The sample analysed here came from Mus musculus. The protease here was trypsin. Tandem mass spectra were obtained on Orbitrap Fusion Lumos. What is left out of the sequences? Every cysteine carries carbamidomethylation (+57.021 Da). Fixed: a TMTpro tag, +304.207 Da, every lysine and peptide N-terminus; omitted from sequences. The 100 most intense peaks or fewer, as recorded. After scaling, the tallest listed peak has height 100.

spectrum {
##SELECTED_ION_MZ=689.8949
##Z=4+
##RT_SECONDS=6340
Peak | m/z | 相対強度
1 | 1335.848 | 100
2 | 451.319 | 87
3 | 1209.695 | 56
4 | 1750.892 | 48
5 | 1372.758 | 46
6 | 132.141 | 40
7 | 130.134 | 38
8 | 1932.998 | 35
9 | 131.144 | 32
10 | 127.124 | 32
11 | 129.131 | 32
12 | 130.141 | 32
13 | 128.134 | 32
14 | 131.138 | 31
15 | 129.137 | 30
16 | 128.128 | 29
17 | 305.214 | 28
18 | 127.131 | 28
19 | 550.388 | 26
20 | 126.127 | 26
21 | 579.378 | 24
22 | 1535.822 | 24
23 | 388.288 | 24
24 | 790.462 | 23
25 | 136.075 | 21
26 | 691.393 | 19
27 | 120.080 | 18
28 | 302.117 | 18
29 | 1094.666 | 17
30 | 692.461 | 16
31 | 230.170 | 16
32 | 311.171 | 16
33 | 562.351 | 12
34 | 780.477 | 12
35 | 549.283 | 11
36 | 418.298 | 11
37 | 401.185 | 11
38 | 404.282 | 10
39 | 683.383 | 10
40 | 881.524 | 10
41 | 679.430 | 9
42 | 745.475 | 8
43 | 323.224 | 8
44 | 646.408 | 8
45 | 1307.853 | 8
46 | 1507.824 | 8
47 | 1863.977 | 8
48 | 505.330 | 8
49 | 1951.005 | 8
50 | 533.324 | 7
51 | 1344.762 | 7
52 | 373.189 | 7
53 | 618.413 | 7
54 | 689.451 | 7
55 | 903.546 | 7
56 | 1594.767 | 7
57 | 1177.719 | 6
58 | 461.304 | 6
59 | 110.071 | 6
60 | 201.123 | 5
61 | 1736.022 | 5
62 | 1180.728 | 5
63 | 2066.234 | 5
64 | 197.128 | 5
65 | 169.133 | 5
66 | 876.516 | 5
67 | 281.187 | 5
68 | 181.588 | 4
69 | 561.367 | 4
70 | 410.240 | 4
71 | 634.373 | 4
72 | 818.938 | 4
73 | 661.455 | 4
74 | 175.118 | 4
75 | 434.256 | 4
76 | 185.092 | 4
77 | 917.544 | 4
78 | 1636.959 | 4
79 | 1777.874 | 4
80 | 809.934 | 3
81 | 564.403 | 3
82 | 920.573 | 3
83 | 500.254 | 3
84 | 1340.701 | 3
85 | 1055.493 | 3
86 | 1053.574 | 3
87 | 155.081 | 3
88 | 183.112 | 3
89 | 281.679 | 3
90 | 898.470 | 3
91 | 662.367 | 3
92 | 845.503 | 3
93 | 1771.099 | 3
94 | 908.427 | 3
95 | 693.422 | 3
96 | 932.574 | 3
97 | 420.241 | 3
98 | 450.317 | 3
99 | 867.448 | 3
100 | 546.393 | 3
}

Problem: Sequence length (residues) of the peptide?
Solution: The peptide is 15 residues long.

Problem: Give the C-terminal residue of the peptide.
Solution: Lysine (K).

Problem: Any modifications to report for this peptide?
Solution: No reportable modification.

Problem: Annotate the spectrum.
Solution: 451.319 [y1 +K], 579.378 [y2 +Q], 692.461 [y3 +L], 434.256 [b1 +E], 549.283 [b2 +D], 662.367 [b3 +I], 1094.666 [b4 +K], 1209.695 [b5 +D], 1372.758 [b6 +Y], 1535.822 [b7 +Y], 818.938 [b8^2 +T], 561.367 [y2-18], 562.351 [y2-17], 281.679 [y2-17^2], 809.934 [b8-18^2], 867.448 [b9-18^2], 634.373 [a3], 1344.762 [a6], 1507.824 [a7], 136.075 [Y immonium], 305.214 [intact tag], 126.127 [tag reporter], 127.124 [tag reporter], 127.131 [tag reporter], 128.128 [tag reporter], 128.134 [tag reporter], 129.131 [tag reporter], 129.137 [tag reporter], 130.134 [tag reporter], 130.141 [tag reporter], 131.138 [tag reporter], 131.144 [tag reporter], 132.141 [tag reporter]

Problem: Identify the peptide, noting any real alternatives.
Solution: EDIKDYYTDLSILQK [very high]

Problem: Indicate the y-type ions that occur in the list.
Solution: y1, y2 and y3.

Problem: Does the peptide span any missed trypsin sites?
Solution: 1: after K4.

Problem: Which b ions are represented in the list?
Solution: b1, b2, b3, b4, b5, b6, b7 and b8.